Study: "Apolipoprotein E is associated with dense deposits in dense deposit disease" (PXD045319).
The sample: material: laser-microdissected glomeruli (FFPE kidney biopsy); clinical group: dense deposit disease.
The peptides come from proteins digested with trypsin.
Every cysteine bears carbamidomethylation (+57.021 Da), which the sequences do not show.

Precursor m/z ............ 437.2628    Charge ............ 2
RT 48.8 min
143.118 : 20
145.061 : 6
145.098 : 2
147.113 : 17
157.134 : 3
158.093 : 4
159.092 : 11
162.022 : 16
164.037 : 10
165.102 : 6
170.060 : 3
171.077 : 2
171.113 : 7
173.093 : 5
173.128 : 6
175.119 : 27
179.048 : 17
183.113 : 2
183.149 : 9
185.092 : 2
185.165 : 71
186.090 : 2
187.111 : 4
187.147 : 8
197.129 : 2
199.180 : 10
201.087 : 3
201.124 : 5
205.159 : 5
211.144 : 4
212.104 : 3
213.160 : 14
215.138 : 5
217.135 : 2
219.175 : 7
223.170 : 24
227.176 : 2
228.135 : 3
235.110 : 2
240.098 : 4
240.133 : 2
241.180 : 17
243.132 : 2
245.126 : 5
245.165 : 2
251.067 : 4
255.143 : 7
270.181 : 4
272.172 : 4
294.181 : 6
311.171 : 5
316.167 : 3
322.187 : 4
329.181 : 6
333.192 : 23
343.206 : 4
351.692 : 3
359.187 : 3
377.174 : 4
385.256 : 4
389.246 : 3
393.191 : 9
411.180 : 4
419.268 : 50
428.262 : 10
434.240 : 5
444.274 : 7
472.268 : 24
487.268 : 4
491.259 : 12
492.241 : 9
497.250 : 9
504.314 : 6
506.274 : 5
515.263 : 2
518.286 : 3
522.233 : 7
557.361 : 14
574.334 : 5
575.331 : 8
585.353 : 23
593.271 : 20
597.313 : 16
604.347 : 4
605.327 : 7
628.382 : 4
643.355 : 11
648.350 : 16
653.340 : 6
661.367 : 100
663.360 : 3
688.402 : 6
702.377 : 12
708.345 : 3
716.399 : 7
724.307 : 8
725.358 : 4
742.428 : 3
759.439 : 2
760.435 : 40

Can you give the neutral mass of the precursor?
Computed: 872.511 Da. Method: (m/z − 1.00728) × 2.

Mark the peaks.
y1+ at 147.113, y2+ at 333.192, y3+ at 434.240, y4+ at 491.259, y5+ at 604.347, y6+ at 661.367, y7+ at 760.435, b2+ at 213.160, b3+ at 270.181, y2-NH3+ at 316.167, y6-H2O+ at 643.355, y7-H2O+ at 742.428, a2+ at 185.165, precursor-H2O++ at 428.262, internal GLG at 228.135, internal GLGT at 329.181, W immonium at 159.092

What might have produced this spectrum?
{"IVGLGTWK": "confident"}

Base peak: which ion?
The ion y6+ accounts for m/z 661.367: the last 6 residues (GLGTWK), charge 1+.

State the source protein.
Aldo-keto reductase family 1 member B10 (AKR1B10, O60218), residues 15 to 22.

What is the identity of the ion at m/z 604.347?
m/z 604.347 is due to y5+, that is, the last 5 residues (LGTWK), charge 1+.

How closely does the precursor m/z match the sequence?
The expected m/z is 437.2633, making the error -1.1 ppm.